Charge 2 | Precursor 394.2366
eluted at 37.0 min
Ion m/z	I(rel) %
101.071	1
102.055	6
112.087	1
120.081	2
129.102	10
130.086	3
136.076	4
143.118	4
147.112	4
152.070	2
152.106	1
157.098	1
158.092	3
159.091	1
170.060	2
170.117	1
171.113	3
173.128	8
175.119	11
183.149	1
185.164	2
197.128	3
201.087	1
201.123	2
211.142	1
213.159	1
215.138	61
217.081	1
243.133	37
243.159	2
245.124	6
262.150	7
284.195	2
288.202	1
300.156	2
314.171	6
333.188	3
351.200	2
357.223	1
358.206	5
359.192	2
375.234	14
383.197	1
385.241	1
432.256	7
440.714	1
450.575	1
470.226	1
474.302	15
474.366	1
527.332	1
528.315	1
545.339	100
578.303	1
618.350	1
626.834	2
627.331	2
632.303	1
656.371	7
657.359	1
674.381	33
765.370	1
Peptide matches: {"LEAVLSR": "likely, 65%", "LEAVISR": "long shot, 35%"}
These differ only by I and L, which have the same mass.
Measured neutral mass: 786.459 Da
Assigned peaks under the best match:
* 175.119 = y1+
* 262.150 = y2+
* 375.234 = y3+
* 474.302 = y4+
* 545.339 = y5+
* 674.381 = y6+
* 243.133 = b2+
* 314.171 = b3+
* 158.092 = y1-NH3+
* 245.124 = y2-NH3+
* 357.223 = y3-H2O+
* 358.206 = y3-NH3+
* 527.332 = y5-H2O+
* 528.315 = y5-NH3+
* 656.371 = y6-H2O+
* 657.359 = y6-NH3+
* 215.138 = a2+
* 143.118 = internal-AV-CO
* 171.113 = internal-AV
* 173.128 = internal-LS-CO
* 185.164 = internal-VL-CO
* 201.087 = internal-EA
* 201.123 = internal-LS
* 213.159 = internal-VL
* 284.195 = internal-AVL
* 300.156 = internal-EAV
* 102.055 = imm(E)
* 112.087 = imm(R-NH3)

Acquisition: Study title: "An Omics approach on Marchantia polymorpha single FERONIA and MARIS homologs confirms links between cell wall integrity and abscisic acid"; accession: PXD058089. Taxon: Marchantia polymorpha. Sample conditions: run type: fraction series; material: thallus with rhizoids; pooled conditions: Tak-1, Tak-2, Mpfer-1, Mpmri-1; extract: strong cation exchange fractionation; fraction: SCX fraction 6. Digestion of the proteins employed trypsin. Mass spectrometer: Q Exactive Plus. Fragmentation method: HCD.